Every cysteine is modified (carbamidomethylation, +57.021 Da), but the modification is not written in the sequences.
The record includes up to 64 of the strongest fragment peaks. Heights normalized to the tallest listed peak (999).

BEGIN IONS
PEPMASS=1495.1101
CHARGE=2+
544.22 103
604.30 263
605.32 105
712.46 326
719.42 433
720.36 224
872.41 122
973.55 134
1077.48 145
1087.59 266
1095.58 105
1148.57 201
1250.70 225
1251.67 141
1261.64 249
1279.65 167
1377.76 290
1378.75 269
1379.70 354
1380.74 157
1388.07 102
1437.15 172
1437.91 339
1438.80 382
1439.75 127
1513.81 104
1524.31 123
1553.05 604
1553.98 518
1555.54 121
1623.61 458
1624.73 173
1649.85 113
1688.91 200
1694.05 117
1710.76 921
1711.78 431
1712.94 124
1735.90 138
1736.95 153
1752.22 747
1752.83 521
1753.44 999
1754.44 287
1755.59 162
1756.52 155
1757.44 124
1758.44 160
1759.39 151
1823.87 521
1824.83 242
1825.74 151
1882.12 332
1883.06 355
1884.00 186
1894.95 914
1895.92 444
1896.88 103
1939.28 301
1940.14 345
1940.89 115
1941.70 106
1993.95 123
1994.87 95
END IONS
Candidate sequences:
- TLCGGDTCMVALSDEEYNTCPAFYSK (almost certain, 99%)
Mods: only the fixed ones; Cleavages seen: 14 of 25; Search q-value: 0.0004; Taxon: Chlamydomonas reinhardtii; Neutral mass: 2988.206 Da; Residues whose order the peaks leave open: T1-L2, C3-D6, T7-M9, D14-E15, P21-A22, F23-K26
Ion assignments:
  544.22 y4
  712.46 y6
  872.41 y7
  973.55 y8
  1087.59 y9
  1250.70 y10
  1379.70 y11
  1623.61 y13
  1710.76 y14
  1823.87 y15
  1894.95 y16
  1993.95 y17
  1388.07 y24²⁺
  604.30 b6
  1095.58 b10
  1279.65 b12
  1077.48 b10-H2O
  1148.57 b11-H2O
  1261.64 b12-H2O
  605.32 b6 isotope
  1380.74 y11 isotope
  1624.73 y13 isotope
  1711.78 y14 isotope
  1824.83 y15 isotope
  1895.92 y16 isotope
  1994.87 y17 isotope

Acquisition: The analysed material came from Chlamydomonas reinhardtii. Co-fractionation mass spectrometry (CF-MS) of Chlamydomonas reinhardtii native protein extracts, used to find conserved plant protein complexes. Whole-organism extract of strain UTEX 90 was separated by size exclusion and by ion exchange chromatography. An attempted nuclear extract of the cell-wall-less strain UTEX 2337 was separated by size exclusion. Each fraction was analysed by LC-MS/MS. Sample details: run type: fraction series; strain: UTEX 2337 (cell wall-less); material: whole cells; extract: nuclear extract (CelLytic PN kit); method: size exclusion fractionation (BioSep-SEC-s4000), Orbitrap Fusion; fraction: 34. The peptides come from proteins digested with trypsin. Fragment masses are of low resolution, good to about 0.5 m/z.